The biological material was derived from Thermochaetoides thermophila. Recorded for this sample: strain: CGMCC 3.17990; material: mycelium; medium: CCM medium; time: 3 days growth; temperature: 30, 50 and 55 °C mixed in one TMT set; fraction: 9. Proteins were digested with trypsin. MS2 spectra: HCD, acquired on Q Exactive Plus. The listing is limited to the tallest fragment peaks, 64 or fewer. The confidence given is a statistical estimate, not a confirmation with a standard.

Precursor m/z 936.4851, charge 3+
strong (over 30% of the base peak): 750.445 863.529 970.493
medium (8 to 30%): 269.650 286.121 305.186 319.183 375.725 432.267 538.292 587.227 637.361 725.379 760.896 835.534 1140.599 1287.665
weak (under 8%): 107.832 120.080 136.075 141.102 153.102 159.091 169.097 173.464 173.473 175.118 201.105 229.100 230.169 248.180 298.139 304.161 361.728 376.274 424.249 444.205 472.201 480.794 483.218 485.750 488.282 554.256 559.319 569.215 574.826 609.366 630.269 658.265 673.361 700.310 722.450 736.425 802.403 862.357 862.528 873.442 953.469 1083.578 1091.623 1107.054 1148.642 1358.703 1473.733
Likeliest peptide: [TMT6plex]-GHNVLLPMGWDAFGLPAENAAIER (confidence 0.99)
Mods: a TMT 6/10/11-plex tag on the N-terminus | Elemental formula: C124[13C]4H196N33[15N]O35S | Explained intensity: 90% | Backbone bonds with an ion: 21 of 23 | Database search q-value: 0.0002 | Measured neutral mass: 2806.433 Da | Order taken from the database: G1-H2, A21-I22
Peak annotations: 120.08 (imm(F)), 141.10 (int PA-CO), 159.09 (imm(W)), 169.10 (int PA), 175.12 (y1), 201.11 (int PM-CO), 229.10 (int PM), 230.17 (whole tag), 269.65 (b3++), 286.12 (int PMG), 298.14 (int PAE), 304.16 (y2), 319.18 (b4++), 375.73 (b5++), 424.25 (b2), 432.27 (b6++), 472.20 (int PMGW), 480.79 (b7++), 483.22 (int PAENA), 485.75 (y9++), 488.28 (y4), 538.29 (b3), 554.26 (int PAENAA), 559.32 (y5), 574.83 (b9++), 587.23 (int PMGWD), 609.37 (a4), 637.36 (b4), 658.27 (int PMGWDA), 673.36 (y6), 722.45 (a5), 725.38 (b11++), 750.45 (b5), 760.90 (b12++), 802.40 (y7), 835.53 (a6), 863.53 (b6), 873.44 (y8), 953.47 (y9-NH3), 970.49 (y9), 1083.58 (y10), 1091.62 (b8), 1140.60 (y11), 1148.64 (b9), 1287.67 (y12), 1358.70 (y13), 1473.73 (y14)